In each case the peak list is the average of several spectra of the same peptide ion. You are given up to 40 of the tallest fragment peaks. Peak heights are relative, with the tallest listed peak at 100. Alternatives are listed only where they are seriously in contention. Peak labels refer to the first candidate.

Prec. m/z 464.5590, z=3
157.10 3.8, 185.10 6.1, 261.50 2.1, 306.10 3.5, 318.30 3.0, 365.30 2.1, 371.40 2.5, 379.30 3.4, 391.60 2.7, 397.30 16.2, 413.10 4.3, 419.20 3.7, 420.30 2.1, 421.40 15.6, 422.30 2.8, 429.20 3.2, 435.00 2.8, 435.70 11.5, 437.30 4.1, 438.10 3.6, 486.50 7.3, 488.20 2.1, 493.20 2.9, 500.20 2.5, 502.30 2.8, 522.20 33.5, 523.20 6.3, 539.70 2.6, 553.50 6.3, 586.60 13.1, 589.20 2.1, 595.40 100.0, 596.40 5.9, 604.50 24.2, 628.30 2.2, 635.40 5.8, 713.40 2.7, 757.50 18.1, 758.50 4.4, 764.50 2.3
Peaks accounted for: 306.10 -> y2 +MR; 421.40 -> y3 +D; 522.20 -> y4 +T; 635.40 -> y5 +L; 318.30 -> y5 2+; 764.50 -> y6 +E; 604.50 -> y9 2+ +WEQ; 185.10 -> b2 +AI; 500.20 -> b4 +WE; 628.30 -> b5 +Q; 757.50 -> b6 +E; 379.30 -> b6 2+; 435.70 -> b7 2+ +L; 595.40 -> y9-H2O 2+; 422.30 -> y3 M+1; 523.20 -> y4 M+1; 758.50 -> b6 M+1
Candidate sequences:
1) AIWEQELTDMR - 99%
Mods: none; Chemical formula: C60H94N16O20S; Calculated monoisotopic mass: 1390.6551 Da; Share of listed intensity explained: 71%; Protein's organism: Escherichia coli

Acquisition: The sample was obtained from Escherichia coli. MS/MS fragmentation: CID. Fragments were measured at unit resolution, so match them within 0.5 m/z.